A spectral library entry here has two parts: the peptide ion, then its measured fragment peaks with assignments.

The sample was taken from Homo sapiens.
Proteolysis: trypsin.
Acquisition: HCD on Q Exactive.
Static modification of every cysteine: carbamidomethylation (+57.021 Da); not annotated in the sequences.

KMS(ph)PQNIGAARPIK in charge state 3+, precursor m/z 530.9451
[
229.1544 : 100
712.4457 : 85 y7
143.1181 : 63
152.0567 : 58
501.2413 : 36
175.1190 : 33
129.1025 : 32 y1-H2O
766.2926 : 26 b6
508.7516 : 23
300.1912 : 20
655.4254 : 19 y6
260.1423 : 19 b2
521.7358 : 18
589.7623 : 10
584.3548 : 10
528.3218 : 10
231.0976 : 9
559.2581 : 8
522.2455 : 8
120.0808 : 8
516.2563 : 8
130.0864 : 7 y1-NH3
244.0938 : 7
557.7632 : 7
294.1485 : 7
329.1621 : 7 b3-H3PO4
492.5923 : 7
817.3962 : 7
652.2506 : 7 b5
507.2580 : 6
379.7041 : 6
668.3181 : 6 b6-H3PO4
355.8227 : 6
147.1125 : 6 y1
554.2756 : 6 b5-H3PO4
939.5864 : 6
541.2160 : 6
633.3225 : 6
169.0964 : 5
542.2286 : 5
]
Assignment confidence: 0.99

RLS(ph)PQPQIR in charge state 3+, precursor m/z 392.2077
[
513.3147 : 100 y4
270.1921 : 77 b2
149.0234 : 47
204.6394 : 33
339.2131 : 28 b3-H3PO4
453.2923 : 24
226.1182 : 23 internal PQ
551.2700 : 22
227.1503 : 17
167.0814 : 16
624.3444 : 16 y5-NH3
257.1603 : 15 y4++
175.1187 : 14 y1
129.1022 : 14
416.2598 : 8 y3
249.1246 : 6
120.0814 : 6
311.2179 : 5
356.1311 : 5
167.0337 : 5
776.4534 : 5
727.6163 : 4
399.2337 : 4 y3-NH3
795.7553 : 4
288.2040 : 4 y2
500.7196 : 4
139.0858 : 4
493.4486 : 4
647.8204 : 4
147.1134 : 3
185.4478 : 3
]
Assignment confidence: 0.99

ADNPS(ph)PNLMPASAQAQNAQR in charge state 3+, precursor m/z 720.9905
[
687.3564 : 100 y6
152.0567 : 83
1141.5667 : 70 y11
973.4874 : 58 y9
616.3195 : 58 y5
815.4081 : 55 y7
129.1022 : 44
733.8517 : 42
622.3047 : 38
886.4478 : 35 y8
689.3622 : 35
169.0971 : 34 internal PA
488.2573 : 34 y4
136.0615 : 34
889.3477 : 32 b8
175.1193 : 31 y1
238.1192 : 31 internal PAS-H2O
571.2900 : 30 y11++
141.1022 : 26 internal PA-CO
120.0810 : 18
807.3885 : 18
824.9183 : 16
1020.3870 : 15 b9
672.8329 : 14
791.3741 : 13 b8-H3PO4
1095.5897 : 13
491.2673 : 13
1124.5472 : 13 y11-NH3
760.4304 : 13
767.9165 : 13
922.4120 : 13 b9-H3PO4
159.0767 : 12 a2
309.1543 : 12
374.2153 : 12 y3
670.8333 : 12
200.1034 : 12 internal AQ
270.1248 : 12
256.1300 : 12 internal PAS
821.9119 : 12
130.0657 : 11
]
Assignment confidence: 0.99